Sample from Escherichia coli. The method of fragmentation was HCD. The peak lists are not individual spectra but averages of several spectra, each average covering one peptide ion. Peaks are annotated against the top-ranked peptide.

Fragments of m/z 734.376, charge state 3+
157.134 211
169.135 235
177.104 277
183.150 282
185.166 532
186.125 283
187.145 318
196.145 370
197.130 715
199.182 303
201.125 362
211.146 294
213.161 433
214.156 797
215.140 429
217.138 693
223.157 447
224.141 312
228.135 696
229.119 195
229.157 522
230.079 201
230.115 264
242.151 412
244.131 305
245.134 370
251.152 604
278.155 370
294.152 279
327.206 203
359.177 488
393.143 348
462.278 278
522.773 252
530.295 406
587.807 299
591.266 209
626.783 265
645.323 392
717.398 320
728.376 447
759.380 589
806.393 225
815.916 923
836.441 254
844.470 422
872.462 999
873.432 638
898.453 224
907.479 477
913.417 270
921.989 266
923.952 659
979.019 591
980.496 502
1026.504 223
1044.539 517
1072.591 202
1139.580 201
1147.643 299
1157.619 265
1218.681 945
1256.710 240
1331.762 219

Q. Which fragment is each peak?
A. {"214.156": "a2", "224.141": "b2-H2O", "242.151": "b2", "278.155": "y2", "462.278": "y4", "522.773": "y9²⁺", "728.376": "precursor-H2O³⁺", "815.916": "y14²⁺", "836.441": "y7", "873.432": "y15²⁺", "907.479": "y8", "913.417": "b8-H2O", "923.952": "y16²⁺", "980.496": "y17²⁺", "1026.504": "b9-H2O", "1139.580": "b10-H2O"}

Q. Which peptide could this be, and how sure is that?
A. QLLTDNMDILHAMKDALMK
Conf.: 0.99
Lower-ranked matches: none in contention

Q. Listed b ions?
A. b2.

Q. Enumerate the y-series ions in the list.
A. y2, y4, y7, y8, y9, y14, y15, y16 and y17.